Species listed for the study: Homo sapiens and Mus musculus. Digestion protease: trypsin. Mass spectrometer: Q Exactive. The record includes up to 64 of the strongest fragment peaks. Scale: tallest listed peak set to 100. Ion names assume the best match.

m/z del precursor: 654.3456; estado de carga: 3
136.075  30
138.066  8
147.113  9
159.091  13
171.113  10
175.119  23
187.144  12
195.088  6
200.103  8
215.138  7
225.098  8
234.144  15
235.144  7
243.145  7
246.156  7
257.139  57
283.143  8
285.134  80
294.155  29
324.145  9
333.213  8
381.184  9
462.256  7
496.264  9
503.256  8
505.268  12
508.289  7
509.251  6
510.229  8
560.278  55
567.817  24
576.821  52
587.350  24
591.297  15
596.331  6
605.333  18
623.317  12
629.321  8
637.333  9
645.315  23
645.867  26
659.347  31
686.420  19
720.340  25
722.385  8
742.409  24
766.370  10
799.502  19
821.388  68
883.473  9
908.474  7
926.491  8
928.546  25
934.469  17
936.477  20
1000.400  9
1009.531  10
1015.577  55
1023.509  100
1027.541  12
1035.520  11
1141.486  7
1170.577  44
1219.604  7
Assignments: 147.113 is y1 +K | 234.144 is y2 +S | 333.213 is y3 +V | 462.256 is y4 +E | 591.297 is y5 +E | 720.340 is y6 +E | 821.388 is y7 +T | 934.469 is y8 +L | 1035.520 is y9 +T | 1219.604 is y11 +PS | 171.113 is b2 +LG | 742.409 is b7 | 926.491 is b9 +PS | 1027.541 is b10 +T | 908.474 is b9-H2O | 1009.531 is b10-H2O | 505.268 is b10-H2O^2
Peptide: LGINKTDPSTLTEEEVSK 0.90
Formula: C83H141N21O33; Calculated mass: 1960.0001 Da; Mass error: +7.6 ppm; Backbone bonds with an ion: 11 of 17; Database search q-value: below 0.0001; Protein match: Monofunctional C1-tetrahydrofolate synthase, mitochondrial (MTHFD1L, Q6UB35); Neutral mass: 1960.015 Da